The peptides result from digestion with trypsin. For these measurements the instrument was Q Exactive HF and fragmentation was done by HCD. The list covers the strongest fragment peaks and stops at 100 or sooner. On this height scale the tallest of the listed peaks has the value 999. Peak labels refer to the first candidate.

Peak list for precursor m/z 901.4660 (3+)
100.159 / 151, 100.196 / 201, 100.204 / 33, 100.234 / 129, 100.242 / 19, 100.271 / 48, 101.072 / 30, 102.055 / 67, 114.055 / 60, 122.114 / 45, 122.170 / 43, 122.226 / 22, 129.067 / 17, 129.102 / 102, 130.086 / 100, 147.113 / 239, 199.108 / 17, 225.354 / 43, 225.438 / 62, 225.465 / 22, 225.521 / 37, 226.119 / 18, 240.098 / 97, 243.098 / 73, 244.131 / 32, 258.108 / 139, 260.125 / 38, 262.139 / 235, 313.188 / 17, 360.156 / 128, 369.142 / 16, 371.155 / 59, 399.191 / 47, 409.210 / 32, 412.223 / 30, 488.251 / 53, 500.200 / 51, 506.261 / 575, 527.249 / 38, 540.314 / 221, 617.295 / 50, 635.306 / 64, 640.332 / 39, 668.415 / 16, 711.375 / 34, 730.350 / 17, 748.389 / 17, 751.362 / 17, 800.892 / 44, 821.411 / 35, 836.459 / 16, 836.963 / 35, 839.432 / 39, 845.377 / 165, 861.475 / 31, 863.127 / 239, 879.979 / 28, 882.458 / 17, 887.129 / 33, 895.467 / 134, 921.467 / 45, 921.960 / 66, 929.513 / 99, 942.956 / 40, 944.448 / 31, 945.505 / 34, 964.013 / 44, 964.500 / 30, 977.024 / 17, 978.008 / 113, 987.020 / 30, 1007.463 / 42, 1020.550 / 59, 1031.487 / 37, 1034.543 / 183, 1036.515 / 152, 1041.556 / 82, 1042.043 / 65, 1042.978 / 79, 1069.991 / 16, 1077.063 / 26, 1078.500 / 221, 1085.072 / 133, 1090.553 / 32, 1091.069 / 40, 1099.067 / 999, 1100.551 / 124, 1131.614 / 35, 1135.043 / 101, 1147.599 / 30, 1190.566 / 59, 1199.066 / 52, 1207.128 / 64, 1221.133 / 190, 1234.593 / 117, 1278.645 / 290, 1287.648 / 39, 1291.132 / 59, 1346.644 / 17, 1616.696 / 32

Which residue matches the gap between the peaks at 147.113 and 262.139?
The gap amounts to 115.026; the matching residue is aspartate (D) at residue mass 115.027.

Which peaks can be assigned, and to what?
y1 +K (147.113); y2 +D (262.139); y3 +F (409.210); y4 +P (506.261); y5 +E (635.306); y6 +L (748.389); y7 +L (861.475); y14 2+ (836.459); y15 2+ +S (879.979); y16 2+ +V (929.513); y17 2+ +D (987.020); y23 3+ (863.127); b7 (730.350); b8 +D (845.377); b9 +V (944.448); b10 +S (1031.487); b15 2+ (800.892); b17 2+ +LQ (921.467); b18 2+ +L (978.008); b19 2+ +L (1034.543); b20 2+ +E (1099.067); b21 2+ +P (1147.599); b22 2+ +F (1221.133); b23 2+ +D (1278.645); y1-H2O (129.102); y1-NH3 (130.086); y2-H2O (244.131); y4-H2O (488.251); y5-H2O (617.295); b20-NH3 2+ (1090.553); precursor-H2O 3+ (895.467); int(PT) (199.108); int(PFD) (360.156); int(DVSP) (399.191); immonium Q (101.072); immonium E (102.055); b17 2+ iso1 (921.960)

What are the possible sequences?
DSSGQRVDVSPTSQRLQLLEPFDK - secure, 99%